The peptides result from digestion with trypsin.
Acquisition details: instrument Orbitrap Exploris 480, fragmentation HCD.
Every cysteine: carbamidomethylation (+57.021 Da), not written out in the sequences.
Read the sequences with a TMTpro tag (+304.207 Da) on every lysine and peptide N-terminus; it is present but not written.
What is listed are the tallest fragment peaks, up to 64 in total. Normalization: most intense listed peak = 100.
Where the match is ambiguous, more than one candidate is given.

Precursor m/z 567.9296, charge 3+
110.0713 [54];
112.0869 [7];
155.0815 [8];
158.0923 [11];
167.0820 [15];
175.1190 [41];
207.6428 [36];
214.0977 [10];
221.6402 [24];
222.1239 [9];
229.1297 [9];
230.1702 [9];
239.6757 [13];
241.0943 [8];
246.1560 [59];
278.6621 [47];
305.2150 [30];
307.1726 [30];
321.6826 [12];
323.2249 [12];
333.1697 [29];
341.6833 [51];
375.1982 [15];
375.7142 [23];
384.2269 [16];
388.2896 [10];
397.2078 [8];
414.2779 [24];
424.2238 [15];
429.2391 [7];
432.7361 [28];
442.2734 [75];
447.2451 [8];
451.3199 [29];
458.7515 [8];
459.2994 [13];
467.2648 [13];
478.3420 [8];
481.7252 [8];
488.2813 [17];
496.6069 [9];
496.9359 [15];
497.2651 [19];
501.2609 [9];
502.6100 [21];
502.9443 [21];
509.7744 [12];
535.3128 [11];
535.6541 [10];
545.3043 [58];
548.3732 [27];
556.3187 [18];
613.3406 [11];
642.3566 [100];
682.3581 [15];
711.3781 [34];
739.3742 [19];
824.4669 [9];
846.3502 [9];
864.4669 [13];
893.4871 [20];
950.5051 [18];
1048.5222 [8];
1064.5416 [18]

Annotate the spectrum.
imm(H) at 110.0713, imm(R-NH3) at 112.0869, internal PG at 155.0815, y1-NH3+ at 158.0923, y1+ at 175.1190, b1++ at 221.6402, y2-NH3+ at 229.1297, y2+ at 246.1560, b2++ at 278.6621, cleaved tag at 305.2150, b3++ at 307.1726, y6++ at 321.6826, b4-H3PO4++ at 341.6833, y3+ at 375.1982, internal PGLE at 397.2078, a1+ at 414.2779, b1+ at 442.2734, b6-H3PO4++ at 481.7252, y4+ at 488.2813, y5+ at 545.3043, b2+ at 556.3187, b3+ at 613.3406, y6+ at 642.3566, b4-H3PO4+ at 682.3581, y7-H3PO4+ at 711.3781, y8-H3PO4+ at 824.4669

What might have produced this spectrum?
  HNGS[Phospho]LS[Phospho]PGLEAR (99%)

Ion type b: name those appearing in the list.
b1, b2 and b3.

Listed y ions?
y1, y2, y3, y4, y5 and y6.